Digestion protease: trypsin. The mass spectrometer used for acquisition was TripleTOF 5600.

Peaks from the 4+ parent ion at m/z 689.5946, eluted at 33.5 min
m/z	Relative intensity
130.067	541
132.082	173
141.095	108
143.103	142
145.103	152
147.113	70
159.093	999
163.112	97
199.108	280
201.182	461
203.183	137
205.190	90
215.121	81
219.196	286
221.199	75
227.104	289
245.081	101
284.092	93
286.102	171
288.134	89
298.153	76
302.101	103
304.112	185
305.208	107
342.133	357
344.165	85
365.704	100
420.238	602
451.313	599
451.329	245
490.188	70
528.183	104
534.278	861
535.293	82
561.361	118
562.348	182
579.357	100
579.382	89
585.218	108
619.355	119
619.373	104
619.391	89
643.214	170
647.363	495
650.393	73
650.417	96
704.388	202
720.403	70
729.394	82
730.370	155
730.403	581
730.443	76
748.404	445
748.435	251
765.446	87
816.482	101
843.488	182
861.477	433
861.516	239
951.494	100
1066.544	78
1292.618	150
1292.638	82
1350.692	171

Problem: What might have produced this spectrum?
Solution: [+304.2054]-DNLTLWTSDIPEDGEDAQK[+304.2054] 98%

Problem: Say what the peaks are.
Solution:
y1 +K[+304.2054]	451.313
y2 +Q	579.382
y3 +A	650.417
y4 +D	765.446
y6 +GE	951.494
y7 +D	1066.544
y9 +PE	1292.618
b1 +[+304.2054]-D	420.238
b2 +N	534.278
b3 +L	647.363
b4 +T	748.404
b9	1350.692
y2-18	561.361
y2-17	562.348
b4-18	730.403
b5-18	843.488
a3	619.373
int(TSD-18)	286.102
int(WT)	288.134
int(TSD)	304.112
int(WTSD)	490.188
int(PEDGED)	643.214
imm W	159.093

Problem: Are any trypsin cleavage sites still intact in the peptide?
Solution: It has none.

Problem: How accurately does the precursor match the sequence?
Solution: Theory gives m/z 689.6025; the error is then -11.5 ppm.